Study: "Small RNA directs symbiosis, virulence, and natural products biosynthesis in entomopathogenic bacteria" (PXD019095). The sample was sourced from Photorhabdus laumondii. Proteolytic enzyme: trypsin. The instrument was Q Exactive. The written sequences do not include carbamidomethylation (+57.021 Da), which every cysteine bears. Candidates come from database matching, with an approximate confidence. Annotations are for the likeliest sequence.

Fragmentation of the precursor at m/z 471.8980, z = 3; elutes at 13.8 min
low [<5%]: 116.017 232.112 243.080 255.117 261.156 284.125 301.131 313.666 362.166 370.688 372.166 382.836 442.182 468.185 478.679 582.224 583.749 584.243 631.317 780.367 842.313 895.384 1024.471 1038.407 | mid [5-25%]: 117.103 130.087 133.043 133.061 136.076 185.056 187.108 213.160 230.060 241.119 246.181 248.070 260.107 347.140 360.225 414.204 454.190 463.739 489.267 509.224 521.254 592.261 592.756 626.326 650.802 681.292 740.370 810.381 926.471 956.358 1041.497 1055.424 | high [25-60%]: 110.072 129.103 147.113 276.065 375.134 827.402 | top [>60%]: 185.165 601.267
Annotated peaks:
110.072 imm. H
129.103 y1-H2O
130.087 y1-NH3
133.043 imm. C(cam)
147.113 y1
185.165 a2
187.108 VS internal
213.160 b2
232.112 VC-CO internal
246.181 y2
248.070 CD-CO internal
260.107 VC internal
276.065 CD internal
313.666 y5^2+
360.225 y3
370.688 y6^2+
375.134 VCD internal
414.204 y7^2+
463.739 y8^2+
468.185 SNHE internal
489.267 y4
521.254 y9^2+
592.261 y10-H2O^2+
592.756 y10-NH3^2+
601.267 y10^2+
626.326 y5
650.802 y11^2+
740.370 y6
810.381 y7-NH3
827.402 y7
926.471 y8
1024.471 y9-NH3
1041.497 y9
Putative peptide: IVCDVSNHENVK
Confidence: 0.99
Competing matches: nothing close
Modifications: only the fixed ones | Formula: C58H96N18O21S | Mass error: +0.3 ppm | Intensity explained: 80% | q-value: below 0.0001 | Protein match: SDR family oxidoreductase (GPY51_13135, A0A6L9JPQ6) | Position in protein: 57-68 | Order not fixed by the main ion series: none